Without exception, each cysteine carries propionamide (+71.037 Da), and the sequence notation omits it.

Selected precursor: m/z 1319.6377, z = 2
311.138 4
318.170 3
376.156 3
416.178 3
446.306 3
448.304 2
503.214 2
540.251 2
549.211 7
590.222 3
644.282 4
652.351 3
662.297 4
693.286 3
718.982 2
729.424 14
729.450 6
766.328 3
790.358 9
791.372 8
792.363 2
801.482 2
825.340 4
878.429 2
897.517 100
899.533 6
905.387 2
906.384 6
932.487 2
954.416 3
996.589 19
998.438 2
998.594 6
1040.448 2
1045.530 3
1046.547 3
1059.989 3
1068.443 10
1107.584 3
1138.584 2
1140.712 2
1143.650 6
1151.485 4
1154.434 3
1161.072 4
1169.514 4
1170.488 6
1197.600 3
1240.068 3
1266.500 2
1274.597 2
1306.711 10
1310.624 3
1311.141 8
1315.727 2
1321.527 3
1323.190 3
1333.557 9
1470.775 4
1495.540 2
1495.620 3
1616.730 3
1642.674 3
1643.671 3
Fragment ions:
311.138  internal-YF
416.178  b5-H2O+
446.306  y4+
549.211  b6+
644.282  b7-H2O+
662.297  b7+
729.424  y6+
790.358  b8+
897.517  y8+
905.387  b9+
996.589  y9+
1040.448  a10+
1045.530  y17++
1068.443  b10+
1143.650  y10+
1151.485  b11-H2O+
1169.514  b11+
1306.711  y11+
1310.624  precursor-H2O++
1311.141  precursor-NH3++
1495.620  b13+
1642.674  b14+
1643.671  b14+ M+1
Possible identities:
#1 SSASTDLQDYTYYFVPAPWLSVK (99%)
Elemental formula: C124H176N26O38 | Monoisotopic mass: 2637.2639 Da | Backbone bonds with an ion: 12 of 22 | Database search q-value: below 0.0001 | Protein: AP-2 complex subunit alpha-1 (AP2A1, O95782) | Residues whose order the peaks leave open: S1-D6, P16-A17, P18-W19, L20-K23

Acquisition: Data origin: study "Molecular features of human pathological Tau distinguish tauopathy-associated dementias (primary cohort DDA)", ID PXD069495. Taxonomy: Homo sapiens. The proteins were cleaved with trypsin. Spectra were acquired on timsTOF Pro.